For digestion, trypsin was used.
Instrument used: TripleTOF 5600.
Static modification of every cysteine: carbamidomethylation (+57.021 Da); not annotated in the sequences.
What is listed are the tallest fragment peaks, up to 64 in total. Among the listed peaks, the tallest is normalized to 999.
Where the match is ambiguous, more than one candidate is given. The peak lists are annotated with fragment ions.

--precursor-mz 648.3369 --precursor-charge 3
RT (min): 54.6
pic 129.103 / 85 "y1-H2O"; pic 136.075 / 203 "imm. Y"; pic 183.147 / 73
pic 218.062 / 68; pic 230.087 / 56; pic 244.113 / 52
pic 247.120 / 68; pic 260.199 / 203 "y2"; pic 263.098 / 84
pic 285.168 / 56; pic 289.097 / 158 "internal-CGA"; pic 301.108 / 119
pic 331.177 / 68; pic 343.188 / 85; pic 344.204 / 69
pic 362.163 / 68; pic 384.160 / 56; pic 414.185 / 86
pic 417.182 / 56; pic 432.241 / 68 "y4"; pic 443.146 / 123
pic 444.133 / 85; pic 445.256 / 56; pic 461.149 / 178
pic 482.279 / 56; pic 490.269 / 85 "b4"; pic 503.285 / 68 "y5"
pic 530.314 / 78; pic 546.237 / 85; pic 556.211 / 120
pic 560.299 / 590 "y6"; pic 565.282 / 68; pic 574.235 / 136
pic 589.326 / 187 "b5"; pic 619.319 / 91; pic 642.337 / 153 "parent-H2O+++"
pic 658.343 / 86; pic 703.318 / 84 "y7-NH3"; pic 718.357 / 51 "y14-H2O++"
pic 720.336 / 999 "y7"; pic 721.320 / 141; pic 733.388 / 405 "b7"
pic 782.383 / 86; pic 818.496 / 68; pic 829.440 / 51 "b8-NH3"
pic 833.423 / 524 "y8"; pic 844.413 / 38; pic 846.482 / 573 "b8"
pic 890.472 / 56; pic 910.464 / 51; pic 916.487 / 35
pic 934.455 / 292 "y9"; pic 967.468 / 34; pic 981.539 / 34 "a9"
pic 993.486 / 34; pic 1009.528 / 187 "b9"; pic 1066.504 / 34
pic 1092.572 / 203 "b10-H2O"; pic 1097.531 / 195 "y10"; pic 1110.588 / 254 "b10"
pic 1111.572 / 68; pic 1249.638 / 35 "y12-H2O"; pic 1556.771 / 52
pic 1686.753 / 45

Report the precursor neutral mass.
(m/z − 1.00728) × 3 = 1941.989 Da.

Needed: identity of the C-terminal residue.
Lysine, symbol K.

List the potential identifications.
1) KVDFVSGLYTLCGAGDIK: very strong

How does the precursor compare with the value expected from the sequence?
m/z calculated: 648.3363. Resulting error: +1.0 ppm.

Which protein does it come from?
Homogentisate 1,2-dioxygenase (Hgd, O09173), residues 109 to 126.